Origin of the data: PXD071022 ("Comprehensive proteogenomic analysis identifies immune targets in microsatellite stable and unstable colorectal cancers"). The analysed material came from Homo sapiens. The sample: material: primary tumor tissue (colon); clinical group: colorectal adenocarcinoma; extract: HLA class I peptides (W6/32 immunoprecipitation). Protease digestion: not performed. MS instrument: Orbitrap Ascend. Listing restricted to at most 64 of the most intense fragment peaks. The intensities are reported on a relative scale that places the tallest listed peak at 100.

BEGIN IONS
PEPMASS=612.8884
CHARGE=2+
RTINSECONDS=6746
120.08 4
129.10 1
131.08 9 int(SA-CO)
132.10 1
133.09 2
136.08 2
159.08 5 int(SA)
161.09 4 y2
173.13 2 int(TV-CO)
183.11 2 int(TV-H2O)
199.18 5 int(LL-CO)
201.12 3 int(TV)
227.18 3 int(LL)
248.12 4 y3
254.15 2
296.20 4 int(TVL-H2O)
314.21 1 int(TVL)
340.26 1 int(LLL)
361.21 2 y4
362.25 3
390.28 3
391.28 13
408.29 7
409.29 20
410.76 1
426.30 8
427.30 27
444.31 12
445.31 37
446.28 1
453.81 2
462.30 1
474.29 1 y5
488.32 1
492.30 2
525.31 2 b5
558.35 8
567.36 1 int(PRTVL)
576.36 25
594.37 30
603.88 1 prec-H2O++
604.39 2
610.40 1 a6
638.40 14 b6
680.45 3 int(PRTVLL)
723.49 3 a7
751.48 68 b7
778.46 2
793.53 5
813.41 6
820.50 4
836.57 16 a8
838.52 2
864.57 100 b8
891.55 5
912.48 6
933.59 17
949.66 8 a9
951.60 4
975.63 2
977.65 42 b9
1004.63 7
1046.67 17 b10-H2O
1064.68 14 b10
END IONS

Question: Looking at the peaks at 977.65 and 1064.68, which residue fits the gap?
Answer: Observed 87.03, residue mass 87.03, matched to serine (S).

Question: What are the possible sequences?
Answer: {"APRTVLLLLSAA": "very high, 99%"}

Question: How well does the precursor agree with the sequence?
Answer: Since the calculated m/z is 612.8874, the error works out to +1.7 ppm.

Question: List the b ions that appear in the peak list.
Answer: b5, b6, b7, b8, b9 and b10.

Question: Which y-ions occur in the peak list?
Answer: y2, y3, y4 and y5.